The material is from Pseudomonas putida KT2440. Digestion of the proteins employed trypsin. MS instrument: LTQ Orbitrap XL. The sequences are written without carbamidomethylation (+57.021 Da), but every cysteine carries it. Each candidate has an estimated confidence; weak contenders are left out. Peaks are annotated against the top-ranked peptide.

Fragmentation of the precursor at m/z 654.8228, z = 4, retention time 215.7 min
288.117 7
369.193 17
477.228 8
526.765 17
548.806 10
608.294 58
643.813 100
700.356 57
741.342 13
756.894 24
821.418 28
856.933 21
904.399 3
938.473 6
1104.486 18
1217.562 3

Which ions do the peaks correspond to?
288.12,b3
369.19,y6 2+
477.23,y8 2+
526.77,y9 2+
608.29,y10 2+
643.81,y11 2+
700.36,y12 2+
741.34,b7
756.89,y13 2+
821.42,y14 2+
856.93,y15 2+
904.40,b8
938.47,y16 2+
1104.49,b10
1217.56,b11

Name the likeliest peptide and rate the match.
1. TGEPVEQYAELIAYVTDRPGHDR [99%]